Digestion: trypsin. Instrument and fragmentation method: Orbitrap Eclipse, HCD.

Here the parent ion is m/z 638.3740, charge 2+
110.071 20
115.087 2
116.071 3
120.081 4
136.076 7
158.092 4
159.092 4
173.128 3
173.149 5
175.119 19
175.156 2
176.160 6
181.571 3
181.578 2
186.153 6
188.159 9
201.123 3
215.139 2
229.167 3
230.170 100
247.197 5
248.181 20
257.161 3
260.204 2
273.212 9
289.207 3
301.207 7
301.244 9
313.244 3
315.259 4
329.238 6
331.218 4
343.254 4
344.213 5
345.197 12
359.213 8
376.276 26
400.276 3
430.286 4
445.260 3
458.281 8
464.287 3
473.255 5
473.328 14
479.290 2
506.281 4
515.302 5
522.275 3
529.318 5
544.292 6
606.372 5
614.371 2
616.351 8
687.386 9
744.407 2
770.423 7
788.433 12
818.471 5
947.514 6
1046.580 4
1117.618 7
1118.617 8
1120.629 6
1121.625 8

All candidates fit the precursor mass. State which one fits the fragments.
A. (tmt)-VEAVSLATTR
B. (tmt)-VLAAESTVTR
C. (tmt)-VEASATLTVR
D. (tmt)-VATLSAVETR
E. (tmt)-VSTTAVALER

C. Matched b and y fragment ions: 6 for A, 3 for B, 9 for C, 4 for D and 3 for E.

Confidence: high, 99%
Fragment ions:
158.092  y1-NH3
175.119  y1
230.170  cleaved tag
257.161  y2-NH3
301.244  a1
329.238  b1
430.286  a2
458.281  b2
529.318  b3
616.351  b4
687.386  b5
770.423  b6-H2O
788.433  b6
818.471  y8
947.514  y9